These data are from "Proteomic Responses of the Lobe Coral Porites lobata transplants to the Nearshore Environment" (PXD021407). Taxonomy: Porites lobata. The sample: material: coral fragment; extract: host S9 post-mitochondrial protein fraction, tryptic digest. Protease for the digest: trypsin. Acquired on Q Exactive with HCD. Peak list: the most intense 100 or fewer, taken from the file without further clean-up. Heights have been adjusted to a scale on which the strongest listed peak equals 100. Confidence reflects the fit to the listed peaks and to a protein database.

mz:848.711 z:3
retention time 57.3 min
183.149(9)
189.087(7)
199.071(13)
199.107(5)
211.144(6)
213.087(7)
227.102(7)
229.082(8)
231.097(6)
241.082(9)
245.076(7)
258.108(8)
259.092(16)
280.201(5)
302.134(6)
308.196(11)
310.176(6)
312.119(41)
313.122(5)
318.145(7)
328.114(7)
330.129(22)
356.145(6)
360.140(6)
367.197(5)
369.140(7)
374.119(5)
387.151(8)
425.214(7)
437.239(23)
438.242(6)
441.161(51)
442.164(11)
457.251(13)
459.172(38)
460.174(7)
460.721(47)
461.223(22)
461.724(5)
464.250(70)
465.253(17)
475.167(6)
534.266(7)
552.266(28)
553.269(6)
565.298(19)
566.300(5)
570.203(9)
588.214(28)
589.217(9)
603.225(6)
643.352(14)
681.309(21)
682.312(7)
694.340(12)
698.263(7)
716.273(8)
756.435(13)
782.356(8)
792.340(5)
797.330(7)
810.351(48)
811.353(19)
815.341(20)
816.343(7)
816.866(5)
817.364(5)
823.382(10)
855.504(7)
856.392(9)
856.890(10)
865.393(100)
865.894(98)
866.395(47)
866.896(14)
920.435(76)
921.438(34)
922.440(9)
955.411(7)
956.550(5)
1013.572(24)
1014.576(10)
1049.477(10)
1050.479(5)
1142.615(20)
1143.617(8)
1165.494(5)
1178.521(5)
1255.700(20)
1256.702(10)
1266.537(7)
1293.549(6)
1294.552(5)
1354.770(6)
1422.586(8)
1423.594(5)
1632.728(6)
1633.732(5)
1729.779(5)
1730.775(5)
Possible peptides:
- [Acetyl]-ADTEEQVPPIEDEEPEETPGYK | 99%
Modified residues: acetylation on the N-terminus
Formula: C109H162N24O46
Explained intensity: 80%
Protein match: Rho GDP dissociation inhibitor (PLOB_00012321, A0ABN8R0Z6)
Protein positions: 2-23
Species: Porites lobata
Measured neutral mass: 2543.111 Da
Marked peaks: 183.149 (int(PI-CO)) | 199.107 (int(TP)) | 211.144 (int(PI)) | 213.087 (int(TE-H2O)) | 227.102 (int(EP)) | 229.082 (b2) | 231.097 (int(TE)) | 241.082 (int(EE-H2O)) | 245.076 (int(ED)) | 258.108 (int(EQ)) | 259.092 (int(EE)) | 302.134 (a3) | 308.196 (int(PPI)) | 310.176 (y2) | 312.119 (b3-H2O) | 313.122 (b3-H2O iso1) | 318.145 (int(PGY)) | 330.129 (b3) | 356.145 (int(EEP)) | 360.140 (int(TEE)) | 367.197 (y3) | 369.140 (int(EEQ-H2O)) | 374.119 (int(EDE)) | 387.151 (int(EEQ)) | 437.239 (int(PPIE)) | 438.242 (int(PPIE) iso1) | 441.161 (b4-H2O) | 442.164 (b4-H2O iso1) | 459.172 (b4) | 460.174 (b4 iso1) | 460.721 (y8++) | 461.223 (y8++ iso1) | 461.724 (y8++ iso2) | 464.250 (y4) | 465.253 (y4 iso1) | 475.167 (int(DTEE)) | 552.266 (int(PPIED)) | 553.269 (int(PPIED) iso1) | 565.298 (y5) | 566.300 (y5 iso1) | 570.203 (b5-H2O) | 588.214 (b5) | 589.217 (b5 iso1) | 681.309 (int(PPIEDE)) | 682.312 (int(PPIEDE) iso1) | 694.340 (y6) | 698.263 (b6-H2O) | 716.273 (b6) | 797.330 (b7-H2O) | 815.341 (b7) | 816.343 (b7 iso1) | 816.866 (y14++) | 817.364 (y14++ iso1) | 823.382 (y7) | 856.392 (y15-H2O++) | 856.890 (y15-H2O++ iso1) | 865.393 (y15++) | 865.894 (y15++ iso1) | 866.395 (y15++ iso2) | 866.896 (y15++ iso3) | 920.435 (y8) | 921.438 (y8 iso1) | 922.440 (y8 iso2) | 1049.477 (y9) | 1050.479 (y9 iso1) | 1178.521 (y10) | 1293.549 (y11) | 1294.552 (y11 iso1) | 1422.586 (y12) | 1423.594 (y12 iso1) | 1632.728 (y14) | 1633.732 (y14 iso1) | 1729.779 (y15) | 1730.775 (y15 iso1)